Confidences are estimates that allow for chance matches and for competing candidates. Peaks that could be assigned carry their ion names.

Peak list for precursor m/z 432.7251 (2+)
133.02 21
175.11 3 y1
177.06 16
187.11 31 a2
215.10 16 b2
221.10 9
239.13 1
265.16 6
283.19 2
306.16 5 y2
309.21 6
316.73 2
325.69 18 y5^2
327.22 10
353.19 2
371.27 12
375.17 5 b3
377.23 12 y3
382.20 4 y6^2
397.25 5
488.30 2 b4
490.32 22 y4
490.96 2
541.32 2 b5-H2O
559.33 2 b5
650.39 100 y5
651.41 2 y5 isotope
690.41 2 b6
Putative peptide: TLC[Carbamidomethyl]LAMR
Estimated confidence: almost certain, 99%
PTMs: carbamidomethylation on C3; Formula: C35H65N11O10S2; Calculated monoisotopic mass: 863.4357 Da; Error: -0.1 ppm; From protein: Phospholipid-transporting ATPase DRS2 (DRS2, P39524); Protein positions: 756-762; Protein's organism: Saccharomyces cerevisiae; Order taken from the database: none

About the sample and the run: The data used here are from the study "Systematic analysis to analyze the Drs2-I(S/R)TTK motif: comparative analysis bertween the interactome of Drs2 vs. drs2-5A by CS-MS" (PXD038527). Organism of origin: Saccharomyces cerevisiae. Sample details: material: cells; treatment: DSSO crosslinking 2.5 mM; extract: GFP-Trap pull-down. The enzyme used for digestion was trypsin. Spectra were acquired by CID fragmentation; the instrument was LTQ Orbitrap Velos. Expect fragment mass errors of up to 0.5 m/z.